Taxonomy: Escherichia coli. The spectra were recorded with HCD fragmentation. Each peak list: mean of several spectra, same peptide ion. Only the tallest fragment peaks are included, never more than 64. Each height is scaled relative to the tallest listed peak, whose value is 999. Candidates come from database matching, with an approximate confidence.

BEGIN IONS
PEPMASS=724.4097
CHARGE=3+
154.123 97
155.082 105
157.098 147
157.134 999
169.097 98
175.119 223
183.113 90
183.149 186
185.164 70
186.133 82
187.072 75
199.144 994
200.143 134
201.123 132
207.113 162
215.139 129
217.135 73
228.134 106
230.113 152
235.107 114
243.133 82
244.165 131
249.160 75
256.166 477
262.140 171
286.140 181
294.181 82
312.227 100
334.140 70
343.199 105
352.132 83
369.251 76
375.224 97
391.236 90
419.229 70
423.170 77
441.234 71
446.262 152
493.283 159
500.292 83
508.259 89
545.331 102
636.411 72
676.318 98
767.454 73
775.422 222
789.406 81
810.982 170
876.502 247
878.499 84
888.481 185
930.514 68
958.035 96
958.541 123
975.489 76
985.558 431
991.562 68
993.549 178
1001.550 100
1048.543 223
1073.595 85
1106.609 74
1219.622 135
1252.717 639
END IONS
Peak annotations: 262.14 (y2) | 375.22 (y3) | 446.26 (y4) | 545.33 (y5) | 775.42 (y7) | 985.56 (y9) | 493.28 (y9^2+) | 1252.72 (y12) | 958.54 (y17^2+) | 256.17 (b3) | 419.23 (b4) | 157.13 (a2) | 391.24 (a4) | 352.13 (YMG internal) | 423.17 (AYMG internal) | 441.23 (PLTE internal)
Sequences that fit:
- ALAYMGLK[+71.0371]PGIPLTEVAIDK (0.99)
Molecular formula: C100H167N23O28S; Explained intensity: 38%; Source protein: 3-isopropylmalate dehydratase large subunit (leuC, P0A6A6); Position in protein: 322-341; Taxon: Escherichia coli